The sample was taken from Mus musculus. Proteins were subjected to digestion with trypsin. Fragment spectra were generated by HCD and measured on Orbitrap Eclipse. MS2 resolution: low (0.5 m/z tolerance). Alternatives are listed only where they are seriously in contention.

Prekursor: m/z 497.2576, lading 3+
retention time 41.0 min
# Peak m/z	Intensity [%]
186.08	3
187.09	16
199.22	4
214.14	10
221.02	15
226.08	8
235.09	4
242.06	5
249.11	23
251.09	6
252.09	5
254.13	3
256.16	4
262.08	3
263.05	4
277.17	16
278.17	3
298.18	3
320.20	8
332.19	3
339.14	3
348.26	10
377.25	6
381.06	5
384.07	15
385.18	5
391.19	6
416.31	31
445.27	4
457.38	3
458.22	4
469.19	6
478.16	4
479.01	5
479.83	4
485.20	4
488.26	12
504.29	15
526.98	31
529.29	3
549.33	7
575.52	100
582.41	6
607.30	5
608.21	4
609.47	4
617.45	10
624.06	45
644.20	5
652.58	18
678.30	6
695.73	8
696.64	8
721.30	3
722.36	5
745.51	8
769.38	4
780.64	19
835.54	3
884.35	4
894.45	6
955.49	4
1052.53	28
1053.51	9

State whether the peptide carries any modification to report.
Yes, the following: carbamidomethylation on C10.

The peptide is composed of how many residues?
Its length is 14 residues.

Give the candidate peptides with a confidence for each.
VSGPPPADLC[Carbamidomethyl]HALR (near certain, 99%)

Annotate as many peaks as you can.
249.11  y4^2
769.38  y6
884.35  y7
955.49  y8
1052.53  y9
526.98  y9^2
575.52  y10^2
384.07  y10^3
624.06  y11^2
416.31  y11^3
652.58  y12^2
187.09  b2
721.30  b8
226.08  b3-18
1053.51  y9 isotope

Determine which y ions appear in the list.
y4, y6, y7, y8, y9, y10, y11 and y12.